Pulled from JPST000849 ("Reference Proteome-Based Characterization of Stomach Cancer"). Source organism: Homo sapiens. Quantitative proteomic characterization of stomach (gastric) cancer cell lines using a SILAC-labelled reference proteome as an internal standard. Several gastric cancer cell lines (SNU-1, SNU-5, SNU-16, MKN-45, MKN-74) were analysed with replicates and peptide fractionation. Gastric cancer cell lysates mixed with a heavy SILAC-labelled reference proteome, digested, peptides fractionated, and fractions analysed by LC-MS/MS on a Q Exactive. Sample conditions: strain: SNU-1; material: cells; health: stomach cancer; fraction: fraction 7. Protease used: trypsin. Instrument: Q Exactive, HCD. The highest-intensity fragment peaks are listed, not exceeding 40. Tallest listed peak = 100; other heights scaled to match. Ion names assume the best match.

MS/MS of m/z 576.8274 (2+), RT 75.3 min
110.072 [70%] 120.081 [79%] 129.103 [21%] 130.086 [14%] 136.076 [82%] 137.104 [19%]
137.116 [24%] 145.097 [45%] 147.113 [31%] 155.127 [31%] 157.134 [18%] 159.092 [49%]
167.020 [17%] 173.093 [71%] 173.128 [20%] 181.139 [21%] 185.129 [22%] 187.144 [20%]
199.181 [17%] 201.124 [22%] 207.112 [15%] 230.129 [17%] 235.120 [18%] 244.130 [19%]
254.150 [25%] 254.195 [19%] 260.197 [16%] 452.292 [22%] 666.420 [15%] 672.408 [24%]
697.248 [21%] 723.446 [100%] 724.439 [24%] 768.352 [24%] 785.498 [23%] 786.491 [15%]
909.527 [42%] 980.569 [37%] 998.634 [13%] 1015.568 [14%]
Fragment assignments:
723.45,y(7)
173.09,b(2)
159.09,W immonium
145.10,a(2)
909.53,y(8)
980.57,y(9)
452.29,y(4)
181.14,y(1)
244.13,b(3)
666.42,y(6)
Match: TAAWGTLGTLR[Label:13C(6)]
Posterior probability: 99%
Not ruled out: n/a
Modifications: a heavy SILAC label on R11
Molecular formula: C45[13C]6H83N15O15
Share of listed intensity explained: 35%
Bonds covered: 6 of 10
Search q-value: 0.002
Protein: Annexin A9 (ANXA9, O76027)
Measured neutral mass: 1151.640 Da